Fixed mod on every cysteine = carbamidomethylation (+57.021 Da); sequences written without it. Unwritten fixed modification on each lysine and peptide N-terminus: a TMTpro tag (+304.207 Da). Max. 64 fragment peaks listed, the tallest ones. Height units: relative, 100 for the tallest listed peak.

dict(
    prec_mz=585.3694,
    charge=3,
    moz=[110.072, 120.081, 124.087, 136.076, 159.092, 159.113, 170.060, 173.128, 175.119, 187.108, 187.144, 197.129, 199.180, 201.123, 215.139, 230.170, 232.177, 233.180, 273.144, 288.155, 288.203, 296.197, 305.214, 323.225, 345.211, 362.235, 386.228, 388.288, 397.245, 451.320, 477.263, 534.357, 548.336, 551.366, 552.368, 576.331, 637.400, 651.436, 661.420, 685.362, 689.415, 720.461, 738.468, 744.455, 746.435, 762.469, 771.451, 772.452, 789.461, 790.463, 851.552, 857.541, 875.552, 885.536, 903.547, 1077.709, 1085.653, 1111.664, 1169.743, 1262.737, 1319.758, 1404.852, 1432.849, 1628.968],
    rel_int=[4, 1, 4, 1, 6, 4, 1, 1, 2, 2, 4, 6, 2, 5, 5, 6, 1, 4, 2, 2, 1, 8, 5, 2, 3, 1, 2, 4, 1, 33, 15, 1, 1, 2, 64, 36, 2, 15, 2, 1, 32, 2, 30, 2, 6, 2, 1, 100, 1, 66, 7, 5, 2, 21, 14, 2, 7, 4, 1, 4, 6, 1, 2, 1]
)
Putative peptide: GDVLTIISVTK, 99%
Mods: only the fixed ones
Error: +1.0 ppm
Bond coverage: 10 of 10
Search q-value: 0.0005
From protein: Tyrosine-protein kinase (CSK, A0A9F2R4Q9)
Location: 33-43
Taxon: Python bivittatus
Residues the ladder does not order: none
Peak identities:
451.320  y1
552.368  y2
651.436  y3
738.468  y4
851.552  y5
362.235  b1
477.263  b2
576.331  b3
689.415  b4
790.463  b5
903.547  b6
534.357  y2-H2O
720.461  y4-H2O
772.452  b5-H2O
885.536  b6-H2O
1085.653  b8-H2O
548.336  a3
661.420  a4
762.469  a5
875.552  a6
159.113  SV-CO internal
173.128  IS-CO internal
187.108  SV internal
187.144  LT-CO internal
197.129  LT-H2O internal
201.123  IS internal
215.139  LT internal
288.155  SVT internal
305.214  whole tag

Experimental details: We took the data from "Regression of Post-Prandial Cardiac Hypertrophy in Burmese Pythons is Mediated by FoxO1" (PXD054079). The origin of the sample is Python bivittatus. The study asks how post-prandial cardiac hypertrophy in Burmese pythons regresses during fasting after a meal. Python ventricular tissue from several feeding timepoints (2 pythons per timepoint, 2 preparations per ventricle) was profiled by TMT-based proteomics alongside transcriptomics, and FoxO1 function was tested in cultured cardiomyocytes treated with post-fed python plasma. Experimental condition: material: heart ventricle tissue; mixed: pooled feeding timepoints (TMT multiplex). Protein cleavage by trypsin. Analysis was carried out on Q Exactive HF-X. These are deconvoluted peaks, so an ion of higher charge, the precursor included, can appear at its 1+ m/z.